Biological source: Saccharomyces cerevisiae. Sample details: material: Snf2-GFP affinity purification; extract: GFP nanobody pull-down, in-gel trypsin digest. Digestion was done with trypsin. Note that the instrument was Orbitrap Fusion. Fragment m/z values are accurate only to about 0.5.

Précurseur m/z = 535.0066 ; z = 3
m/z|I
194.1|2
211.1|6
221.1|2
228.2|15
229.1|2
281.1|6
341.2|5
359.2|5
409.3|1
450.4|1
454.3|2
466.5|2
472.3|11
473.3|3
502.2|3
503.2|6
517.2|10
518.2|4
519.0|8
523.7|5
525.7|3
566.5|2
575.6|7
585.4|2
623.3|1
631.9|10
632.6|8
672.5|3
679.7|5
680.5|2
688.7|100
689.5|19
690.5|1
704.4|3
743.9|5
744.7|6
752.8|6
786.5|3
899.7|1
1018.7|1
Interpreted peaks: 211.1 is b2-NH3, 228.2 is b2, 359.2 is y3, 466.5 is b8++, 472.3 is y4, 473.3 is y4 M+1, 519.0 is y9++, 575.6 is y10++, 585.4 is y5, 631.9 is y11++, 672.5 is y6, 688.7 is y12++, 704.4 is b6, 752.8 is y13++, 786.5 is y7
Match: VQLLLHINSILLAR (secure)
Chemical formula: C74H131N21O18 | Theoretical neutral mass: 1601.9981 Da | Precursor error: -0.1 ppm | Cleavages seen: 11 of 13 | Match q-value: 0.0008 | Organism: Saccharomyces cerevisiae | Precursor neutral mass: 1601.998 Da | Order not shown by the fragments: L12-R14